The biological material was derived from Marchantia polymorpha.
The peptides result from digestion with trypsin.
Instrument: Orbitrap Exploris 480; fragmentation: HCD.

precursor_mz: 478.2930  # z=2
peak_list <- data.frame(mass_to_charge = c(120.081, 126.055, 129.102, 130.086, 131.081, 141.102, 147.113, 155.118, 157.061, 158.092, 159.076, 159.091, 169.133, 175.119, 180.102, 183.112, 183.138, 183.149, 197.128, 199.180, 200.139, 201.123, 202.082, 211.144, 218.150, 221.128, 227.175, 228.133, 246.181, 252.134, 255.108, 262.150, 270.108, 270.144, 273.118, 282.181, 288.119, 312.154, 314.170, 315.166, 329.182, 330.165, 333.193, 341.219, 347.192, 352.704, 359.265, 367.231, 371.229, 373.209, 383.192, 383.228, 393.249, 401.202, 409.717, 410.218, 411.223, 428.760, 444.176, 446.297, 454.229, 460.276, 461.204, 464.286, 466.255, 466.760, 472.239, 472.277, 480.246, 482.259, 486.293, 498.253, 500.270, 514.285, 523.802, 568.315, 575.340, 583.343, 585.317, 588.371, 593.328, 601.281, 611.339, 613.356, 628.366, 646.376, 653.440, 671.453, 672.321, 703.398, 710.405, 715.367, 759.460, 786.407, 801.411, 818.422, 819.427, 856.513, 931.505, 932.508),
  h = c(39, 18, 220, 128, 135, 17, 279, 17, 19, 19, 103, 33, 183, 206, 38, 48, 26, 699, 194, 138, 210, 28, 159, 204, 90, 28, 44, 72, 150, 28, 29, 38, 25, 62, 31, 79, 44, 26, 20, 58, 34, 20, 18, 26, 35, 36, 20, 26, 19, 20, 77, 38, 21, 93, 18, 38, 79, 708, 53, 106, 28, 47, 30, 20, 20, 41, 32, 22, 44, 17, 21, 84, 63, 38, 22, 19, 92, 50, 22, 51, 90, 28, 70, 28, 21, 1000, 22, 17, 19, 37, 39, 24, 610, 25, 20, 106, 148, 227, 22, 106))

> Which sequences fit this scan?
VPIAESLVK - high, 99%

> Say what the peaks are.
y6 (646.376); y8^2 (428.760); internal PI-CO (183.149); y7 (759.460); y1 (147.113); y8 (856.513); y1-H2O (129.102); internal PI (211.144); b2 (197.128); a2 (169.133); y2 (246.181); y1-NH3 (130.086); y4 (446.297); internal IAES (401.202); y5 (575.340); internal PIAES (498.253); internal PIAE (411.223); internal PIA (282.181); internal PIAESL (611.339); internal SL-H2O (183.112); internal AES (288.119); b7 (710.405); internal SL (201.123); internal ESL-H2O (312.154); internal AES-H2O (270.108); y6-H2O (628.366); internal IAE (314.170); y3 (359.265); internal ESL (330.165); y7-H2O^2 (371.229)